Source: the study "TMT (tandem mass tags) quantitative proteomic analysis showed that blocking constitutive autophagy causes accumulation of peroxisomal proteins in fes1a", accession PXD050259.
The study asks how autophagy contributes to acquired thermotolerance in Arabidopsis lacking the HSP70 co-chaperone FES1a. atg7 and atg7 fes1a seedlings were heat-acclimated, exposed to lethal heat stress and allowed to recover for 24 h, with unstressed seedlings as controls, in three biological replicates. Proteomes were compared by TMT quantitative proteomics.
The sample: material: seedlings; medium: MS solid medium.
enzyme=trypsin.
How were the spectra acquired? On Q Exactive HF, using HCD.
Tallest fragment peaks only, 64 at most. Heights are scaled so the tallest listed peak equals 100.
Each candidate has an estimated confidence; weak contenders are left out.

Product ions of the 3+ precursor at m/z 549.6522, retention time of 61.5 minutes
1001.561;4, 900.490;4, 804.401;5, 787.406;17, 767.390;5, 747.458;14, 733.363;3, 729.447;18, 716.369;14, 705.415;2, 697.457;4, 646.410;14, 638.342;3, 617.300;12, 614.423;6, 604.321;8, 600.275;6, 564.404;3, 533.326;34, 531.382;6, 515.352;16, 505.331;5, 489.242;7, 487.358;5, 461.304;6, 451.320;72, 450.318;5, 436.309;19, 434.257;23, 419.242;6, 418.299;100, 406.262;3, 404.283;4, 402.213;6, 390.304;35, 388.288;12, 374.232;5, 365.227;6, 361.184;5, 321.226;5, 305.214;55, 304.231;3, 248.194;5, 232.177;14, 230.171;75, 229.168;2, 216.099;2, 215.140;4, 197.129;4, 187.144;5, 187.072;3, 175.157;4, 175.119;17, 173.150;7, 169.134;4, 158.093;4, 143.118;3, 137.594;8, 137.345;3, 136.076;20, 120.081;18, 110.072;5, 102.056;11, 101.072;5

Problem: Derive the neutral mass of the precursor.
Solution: The expression (m/z − 1.00728) × 3 evaluates to 1645.935 Da.

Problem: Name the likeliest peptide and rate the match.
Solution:
1. [TMTpro]-EVITLAVQQGER (confidence 99%)

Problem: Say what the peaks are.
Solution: 101.072: imm(Q), 102.056: imm(E), 158.093: y1-NH3, 175.119: y1, 305.214: cleaved tag, 361.184: y3, 406.262: a1, 434.257: b1, 489.242: y4, 505.331: a2, 533.326: b2, 600.275: y5-NH3, 617.300: y5, 646.410: b3, 716.369: y6, 729.447: b4-H2O, 747.458: b4, 787.406: y7, 900.490: y8